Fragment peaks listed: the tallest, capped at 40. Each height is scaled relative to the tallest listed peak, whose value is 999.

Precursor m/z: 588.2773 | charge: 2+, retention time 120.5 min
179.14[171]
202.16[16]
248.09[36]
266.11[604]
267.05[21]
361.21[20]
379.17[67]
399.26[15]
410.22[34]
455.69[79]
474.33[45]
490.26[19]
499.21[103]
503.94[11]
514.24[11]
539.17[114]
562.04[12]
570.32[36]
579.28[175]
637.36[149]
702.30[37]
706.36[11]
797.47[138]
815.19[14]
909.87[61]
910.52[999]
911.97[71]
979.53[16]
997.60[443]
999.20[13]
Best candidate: [TMT6plex]-MLYC[Carbamidomethyl]ISC[Carbamidomethyl] (prob. 0.99)
Mods: a TMT 6/10/11-plex tag on the N-terminus, carbamidomethylation on C4 and carbamidomethylation on C7
Molecular formula: C47[13C]4H83N10[15N]O14S3
Theoretical neutral mass: 1174.5388 Da
Precursor mass error: +1.1 ppm
Share of listed intensity explained: 85%
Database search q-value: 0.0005
From protein: peptidylprolyl isomerase (PAPYR_3419, A0ABQ8UMI2)
Species: Paratrimastix pyriformis
Specificity: one end was not made by the enzyme
Stretches of unproven order: M1-L2
Fragment matches: 179.14 [y1+], 266.11 [y2+], 379.17 [y3+], 539.17 [y4+], 702.30 [y5+], 474.33 [b2+], 637.36 [b3+], 797.47 [b4+], 910.52 [b5+], 997.60 [b6+], 248.09 [y2-H2O+], 979.53 [b6-H2O+], 579.28 [precursor-H2O++]

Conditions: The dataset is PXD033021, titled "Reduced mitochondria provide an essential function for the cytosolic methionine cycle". Sample origin: Paratrimastix pyriformis. The sample: material: cells; tmt channels: differential centrifugation subcellular fractions (LOPIT). The protease used was trypsin. Acquisition: CID on Orbitrap Fusion. Fragment tolerance: 0.5 m/z.